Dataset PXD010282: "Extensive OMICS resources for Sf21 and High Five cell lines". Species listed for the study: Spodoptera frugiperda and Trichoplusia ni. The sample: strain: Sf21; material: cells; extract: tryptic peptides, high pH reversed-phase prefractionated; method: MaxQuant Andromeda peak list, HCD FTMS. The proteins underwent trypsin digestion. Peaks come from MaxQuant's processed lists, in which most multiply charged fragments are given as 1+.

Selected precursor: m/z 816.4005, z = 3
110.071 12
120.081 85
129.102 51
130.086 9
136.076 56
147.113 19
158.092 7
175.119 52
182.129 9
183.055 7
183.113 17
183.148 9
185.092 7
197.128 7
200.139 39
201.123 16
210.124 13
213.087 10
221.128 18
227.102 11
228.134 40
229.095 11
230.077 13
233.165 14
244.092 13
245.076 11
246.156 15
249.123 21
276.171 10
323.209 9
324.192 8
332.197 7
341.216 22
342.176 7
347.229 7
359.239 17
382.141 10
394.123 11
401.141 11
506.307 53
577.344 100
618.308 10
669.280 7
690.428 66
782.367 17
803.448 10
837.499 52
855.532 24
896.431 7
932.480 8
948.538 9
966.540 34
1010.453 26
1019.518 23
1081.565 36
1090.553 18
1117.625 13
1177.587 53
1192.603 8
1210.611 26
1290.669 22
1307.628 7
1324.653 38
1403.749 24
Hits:
1. FKDDYLNNLNEDEFLAFIAR, 0.99
Modified residues: none | Molecular formula: C112H163N27O35 | Calculated monoisotopic mass: 2446.1805 Da | Bonds covered: 15 of 19 | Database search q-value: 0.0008 | Stretches of unproven order: F1-K2, D3-Y5
Fragment ions: {"immonium F": 120.081, "immonium Y": 136.076, "y1-NH3": 158.092, "y1": 175.119, "int. LN-CO": 200.139, "int. LN": 228.134, "int. NE": 244.092, "int. ED": 245.076, "y2": 246.156, "b2": 276.171, "int. FLA": 332.197, "int. LNN": 342.176, "y3": 359.239, "int. DDY": 394.123, "y4": 506.307, "y5": 577.344, "b5": 669.280, "y6": 690.428, "b6": 782.367, "y7": 837.499, "y8-H2O": 948.538, "y8": 966.540, "b8": 1010.453, "y9": 1081.565, "y10-H2O": 1192.603, "y10": 1210.611, "y11-NH3": 1307.628, "y11": 1324.653}